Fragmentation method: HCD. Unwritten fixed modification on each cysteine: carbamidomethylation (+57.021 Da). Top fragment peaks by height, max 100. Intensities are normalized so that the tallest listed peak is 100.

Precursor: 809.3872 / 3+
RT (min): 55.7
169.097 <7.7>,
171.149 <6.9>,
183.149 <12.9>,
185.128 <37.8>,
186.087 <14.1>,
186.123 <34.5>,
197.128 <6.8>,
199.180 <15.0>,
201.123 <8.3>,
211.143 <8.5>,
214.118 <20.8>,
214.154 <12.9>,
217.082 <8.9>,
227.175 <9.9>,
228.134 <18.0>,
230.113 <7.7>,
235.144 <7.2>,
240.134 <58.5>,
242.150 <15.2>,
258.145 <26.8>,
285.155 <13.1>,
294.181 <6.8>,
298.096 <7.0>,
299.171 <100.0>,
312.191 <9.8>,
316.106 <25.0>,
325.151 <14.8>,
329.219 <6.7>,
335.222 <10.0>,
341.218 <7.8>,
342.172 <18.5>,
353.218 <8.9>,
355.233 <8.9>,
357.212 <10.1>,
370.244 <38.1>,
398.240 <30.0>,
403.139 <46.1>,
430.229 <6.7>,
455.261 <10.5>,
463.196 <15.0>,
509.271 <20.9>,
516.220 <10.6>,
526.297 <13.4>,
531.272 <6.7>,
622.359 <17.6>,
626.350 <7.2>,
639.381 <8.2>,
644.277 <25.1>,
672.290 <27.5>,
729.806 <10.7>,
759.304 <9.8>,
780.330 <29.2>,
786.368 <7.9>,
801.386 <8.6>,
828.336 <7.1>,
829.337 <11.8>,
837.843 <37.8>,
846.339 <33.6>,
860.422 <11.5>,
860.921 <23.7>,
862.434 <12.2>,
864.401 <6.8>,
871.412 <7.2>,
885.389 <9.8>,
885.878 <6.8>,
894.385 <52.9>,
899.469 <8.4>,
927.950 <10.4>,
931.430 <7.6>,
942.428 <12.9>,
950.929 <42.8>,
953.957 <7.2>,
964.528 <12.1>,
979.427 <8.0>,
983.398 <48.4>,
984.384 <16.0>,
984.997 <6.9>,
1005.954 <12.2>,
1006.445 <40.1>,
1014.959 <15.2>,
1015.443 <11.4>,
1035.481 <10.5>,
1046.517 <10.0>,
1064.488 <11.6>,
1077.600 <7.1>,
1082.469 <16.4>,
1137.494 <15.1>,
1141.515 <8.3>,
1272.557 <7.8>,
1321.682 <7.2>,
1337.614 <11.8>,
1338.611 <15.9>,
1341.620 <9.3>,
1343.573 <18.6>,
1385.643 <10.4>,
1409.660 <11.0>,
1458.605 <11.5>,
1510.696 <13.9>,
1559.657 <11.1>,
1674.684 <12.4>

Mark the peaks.
y2: 316.106
y3: 403.139
y4: 516.220
y6: 644.277
y7: 759.304
y8: 846.339
y9: 983.398
y10: 1082.469
y13: 1343.573
y13^2+: 672.290
y14: 1458.605
y14^2+: 729.806
y15: 1559.657
y15^2+: 780.330
y16: 1674.684
y16^2+: 837.843
y17^2+: 894.385
y18^2+: 950.929
y19^2+: 1014.959
y20^2+: 1064.488
b2: 185.128
b3: 299.171
b4: 398.240
b5: 526.297
b6: 639.381
y2-H2O: 298.096
y8-H2O: 828.336
y17-H2O^2+: 885.389
y19-H2O^2+: 1005.954
y19-NH3^2+: 1006.445
b5-NH3: 509.271
b6-NH3: 622.359
a4: 370.244
internal AN: 186.087
internal NV-CO: 186.123
internal LL-CO: 199.180
internal IS: 201.123
internal NV: 214.118
internal QL-CO: 214.154
internal DT: 217.082
internal LL: 227.175
internal VQ: 228.134
internal QL: 242.150
internal ANV: 285.155
internal VQL: 341.218
internal QLL: 355.233
internal NVQL: 455.261

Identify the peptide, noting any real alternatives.
1) LANVQLLDTDGGFVHSDGAISCH, very high